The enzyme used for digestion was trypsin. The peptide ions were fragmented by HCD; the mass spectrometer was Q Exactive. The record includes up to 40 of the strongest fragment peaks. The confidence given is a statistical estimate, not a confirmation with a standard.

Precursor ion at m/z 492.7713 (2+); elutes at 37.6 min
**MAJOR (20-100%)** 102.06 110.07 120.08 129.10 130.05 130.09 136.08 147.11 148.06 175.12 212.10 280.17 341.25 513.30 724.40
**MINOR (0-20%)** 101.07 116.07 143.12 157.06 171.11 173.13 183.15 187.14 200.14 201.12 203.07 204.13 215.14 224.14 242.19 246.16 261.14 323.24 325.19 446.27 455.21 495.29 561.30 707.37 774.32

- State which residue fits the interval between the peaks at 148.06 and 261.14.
  Difference 113.08, in line with leucine or isoleucine (L/I) (residue mass 113.08).

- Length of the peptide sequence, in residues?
  Peptide length = 9 residues.

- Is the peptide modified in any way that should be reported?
  Modifications to report: none.

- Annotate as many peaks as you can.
  148.06 (y1 +E) | 261.14 (y2 +L) | 242.19 (b2 +KL) | 341.25 (b3 +V) | 513.30 (b5 +GD) | 724.40 (b7 +PN) | 130.05 (y1-H2O) | 455.21 (y4-NH3) | 323.24 (b3-H2O) | 495.29 (b5-H2O) | 707.37 (b7-NH3) | 325.19 (internal PNL) | 102.06 (imm. E)

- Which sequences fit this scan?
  {"KLVGDPNLE": "99%"}

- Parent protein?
  GTP-binding nuclear protein Ran (Ran, Q9VZ23), residues 167 to 175.

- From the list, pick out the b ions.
  b2, b3, b5 and b7.